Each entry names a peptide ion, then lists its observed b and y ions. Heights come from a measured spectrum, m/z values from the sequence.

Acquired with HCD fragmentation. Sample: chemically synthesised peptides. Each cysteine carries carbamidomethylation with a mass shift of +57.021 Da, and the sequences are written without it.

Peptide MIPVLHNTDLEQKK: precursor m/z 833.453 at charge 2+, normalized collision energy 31
(147.113, 4) [y1+]
(245.132, 10) [b2+]
(275.208, 6) [y2+]
(342.185, 4) [b3+]
(403.266, 4) [y3+]
(441.253, 6) [b4+]
(532.309, 2) [y4+]
(554.337, 2) [b5+]
(556.788, 8) [y9++]
(613.330, 13) [y10++]
(645.393, 7) [y5+]
(662.865, 3) [y11++]
(691.396, 3) [b6+]
(711.391, 100) [y12++]
(760.420, 2) [y6+]
(767.933, 3) [y13++]
(861.468, 4) [y7+]
(975.511, 13) [y8+]
(1021.514, 2) [b9+]
(1112.569, 17) [y9+]
(1225.654, 9) [y10+]
(1263.640, 2) [b11+]
(1324.722, 3) [y11+]
(1391.699, 2) [b12+]
(1421.775, 13) [y12+]

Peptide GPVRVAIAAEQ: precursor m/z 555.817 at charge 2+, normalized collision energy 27
(147.076, 100) [y1+]
(155.081, 1) [b2+]
(276.119, 23) [y2+]
(347.156, 12) [y3+]
(382.742, 7) [b8++]
(410.251, 4) [b4+]
(418.193, 15) [y4+]
(418.261, 12) [b9++]
(482.782, 8) [b10++]
(509.319, 3) [b5+]
(531.277, 4) [y5+]
(580.357, 11) [b6+]
(693.441, 33) [b7+]
(764.478, 32) [b8+]
(835.515, 50) [b9+]
(857.484, 1) [y8+]
(964.557, 62) [b10+]

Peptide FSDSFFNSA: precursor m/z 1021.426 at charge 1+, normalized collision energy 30
(177.087, 13) [y2+]
(235.108, 91) [b2+]
(291.130, 21) [y3+]
(350.135, 84) [b3+]
(437.167, 100) [b4+]
(438.198, 11) [y4+]
(584.235, 60) [b5+]
(731.304, 21) [b6+]
(932.378, 10) [b8+]

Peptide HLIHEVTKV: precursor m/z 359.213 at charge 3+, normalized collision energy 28
(118.086, 28) [y1+]
(246.181, 20) [y2+]
(251.150, 100) [b2+]
(315.672, 55) [b5++]
(347.229, 25) [y3+]
(356.703, 14) [y6++]
(364.234, 47) [b3+]
(365.206, 19) [b6++]
(413.245, 4) [y7++]
(415.730, 12) [b7++]
(446.297, 11) [y4+]
(469.787, 3) [y8++]
(479.777, 7) [b8++]
(501.293, 25) [b4+]
(575.340, 11) [y5+]
(630.336, 26) [b5+]
(712.399, 4) [y6+]
(729.404, 15) [b6+]
(830.452, 5) [b7+]

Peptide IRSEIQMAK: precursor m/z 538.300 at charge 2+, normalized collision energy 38
(147.113, 83) [y1+]
(218.150, 40) [y2+]
(270.192, 5) [b2+]
(300.179, 5) [b5++]
(349.190, 14) [y3+]
(364.208, 11) [b6++]
(477.249, 5) [y4+]
(486.267, 62) [b4+]
(599.351, 61) [b5+]
(727.410, 100) [b6+]
(858.450, 40) [b7+]
(929.487, 16) [b8+]

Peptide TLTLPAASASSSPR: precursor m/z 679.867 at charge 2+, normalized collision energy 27
(215.139, 13) [b2+]
(316.187, 21) [b3+]
(429.271, 3) [b4+]
(465.736, 26) [y10++]
(522.278, 6) [y11++]
(533.268, 2) [y5+]
(604.305, 3) [y6+]
(691.337, 6) [y7+]
(762.374, 6) [y8+]
(833.411, 5) [y9+]
(930.464, 100) [y10+]
(1043.548, 6) [y11+]
(1144.596, 11) [y12+]

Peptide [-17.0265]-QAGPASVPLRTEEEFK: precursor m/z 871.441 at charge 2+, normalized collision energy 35
(147.113, 60) [y1+]
(183.076, 4) [b2+]
(294.181, 62) [y2+]
(337.151, 63) [b4+]
(408.188, 60) [b5+]
(423.224, 9) [y3+]
(495.220, 24) [b6+]
(552.266, 8) [y4+]
(574.801, 16) [y9++]
(624.335, 4) [y10++]
(667.851, 2) [y11++]
(681.309, 2) [y5+]
(751.896, 3) [y13++]
(780.407, 4) [y14++]
(782.357, 5) [y6+]
(938.458, 7) [y7+]
(960.526, 5) [b10+]
(1051.542, 2) [y8+]
(1148.595, 100) [y9+]
(1190.616, 11) [b12+]
(1247.663, 16) [y10+]
(1319.659, 16) [b13+]
(1334.695, 20) [y11+]
(1405.732, 6) [y12+]
(1448.702, 30) [b14+]
(1595.770, 6) [b15+]

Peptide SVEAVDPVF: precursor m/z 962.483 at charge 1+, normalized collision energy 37
(166.086, 4) [y1+]
(187.108, 100) [b2+]
(265.155, 18) [y2+]
(316.150, 91) [b3+]
(362.207, 21) [y3+]
(387.187, 42) [b4+]
(477.234, 3) [y4+]
(486.256, 2) [b5+]

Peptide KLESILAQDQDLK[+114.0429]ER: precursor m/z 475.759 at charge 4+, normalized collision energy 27
(175.119, 9) [y1+]
(242.186, 3) [b2+]
(273.653, 2) [y3++]
(304.162, 24) [y2+]
(330.195, 2) [y4++]
(342.718, 3) [b6++]
(371.229, 5) [b3+]
(382.523, 1) [y8+++]
(387.709, 1) [y5++]
(406.202, 3) [y9+++]
(443.897, 3) [y10+++]
(451.738, 3) [y6++]
(458.261, 28) [b4+]
(509.252, 11) [y7++]
(546.299, 34) [y3+]
(571.345, 100) [b5+]
(573.281, 17) [y8++]
(608.799, 47) [y9++]
(659.383, 19) [y4+]
(665.341, 15) [y10++]
(684.429, 30) [b6+]
(755.466, 4) [b7+]
(774.410, 27) [y5+]
(902.469, 15) [y6+]
(1017.496, 39) [y7+]
(1145.555, 2) [y8+]

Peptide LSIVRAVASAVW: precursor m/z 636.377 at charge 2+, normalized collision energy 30
(201.123, 4) [b2+]
(205.097, 100) [y1+]
(304.166, 32) [y2+]
(370.245, 2) [b7++]
(405.763, 3) [b8++]
(449.279, 7) [b9++]
(484.798, 4) [b10++]
(569.377, 2) [b5+]
(640.414, 2) [b6+]
(739.482, 8) [b7+]
(810.520, 9) [b8+]
(859.478, 1) [y8+]
(897.552, 9) [b9+]
(958.547, 2) [y9+]
(968.589, 61) [b10+]
(1067.657, 59) [b11+]
(1071.631, 1) [y10+]

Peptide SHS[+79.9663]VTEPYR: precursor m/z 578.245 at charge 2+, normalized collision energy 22
(175.119, 13) [y1+]
(225.098, 100) [b2+]
(392.097, 12) [b3+]
(435.235, 67) [y3+]
(491.165, 14) [b4+]
(534.729, 28) [y8++]
(564.278, 17) [y4+]
(592.213, 10) [b5+]
(665.325, 56) [y5+]
(721.255, 35) [b6+]
(764.394, 38) [y6+]
(931.392, 96) [y7+]

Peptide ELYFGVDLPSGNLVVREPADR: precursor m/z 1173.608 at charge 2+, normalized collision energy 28
(175.119, 18) [y1+]
(406.197, 2) [b3+]
(458.236, 12) [y4+]
(587.278, 2) [y5+]
(705.378, 6) [y13++]
(761.920, 100) [y14++]
(819.434, 2) [y15++]
(824.383, 3) [b7+]
(897.479, 2) [y17++]
(971.013, 2) [y18++]
(1052.545, 1) [y19++]
(1109.087, 6) [y20++]
(1409.750, 1) [y13+]
(1888.980, 3) [b17+]